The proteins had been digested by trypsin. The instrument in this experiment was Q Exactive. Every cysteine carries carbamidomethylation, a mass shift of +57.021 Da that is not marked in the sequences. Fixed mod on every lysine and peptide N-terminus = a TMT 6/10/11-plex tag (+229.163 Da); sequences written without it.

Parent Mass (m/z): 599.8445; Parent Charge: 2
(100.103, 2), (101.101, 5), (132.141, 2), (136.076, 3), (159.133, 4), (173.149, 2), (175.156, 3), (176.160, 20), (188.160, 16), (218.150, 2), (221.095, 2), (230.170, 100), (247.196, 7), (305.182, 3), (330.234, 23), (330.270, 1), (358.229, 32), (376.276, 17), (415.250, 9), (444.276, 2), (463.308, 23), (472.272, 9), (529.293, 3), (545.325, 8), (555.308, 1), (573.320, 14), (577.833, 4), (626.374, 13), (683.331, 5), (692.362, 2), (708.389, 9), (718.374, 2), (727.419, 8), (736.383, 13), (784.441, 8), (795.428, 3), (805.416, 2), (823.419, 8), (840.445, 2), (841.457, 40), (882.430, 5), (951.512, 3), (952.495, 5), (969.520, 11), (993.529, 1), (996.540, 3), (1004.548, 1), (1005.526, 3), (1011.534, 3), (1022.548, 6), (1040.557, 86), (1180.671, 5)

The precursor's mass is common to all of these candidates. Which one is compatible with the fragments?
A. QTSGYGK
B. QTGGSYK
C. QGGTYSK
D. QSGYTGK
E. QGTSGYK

Answer: C
How many b and y ions match? 4 for A, 6 for B, 12 for C, 4 for D and 6 for E.

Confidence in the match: secure
Assigned peaks: 136.076 imm. Y, 230.170 whole tag, 330.234 a1, 358.229 b1, 376.276 y1, 415.250 b2, 444.276 a3, 463.308 y2, 472.272 b3, 545.325 a4, 555.308 b4-H2O, 573.320 b4, 626.374 y3, 708.389 a5, 718.374 b5-H2O, 727.419 y4, 736.383 b5, 784.441 y5, 823.419 b6, 841.457 y6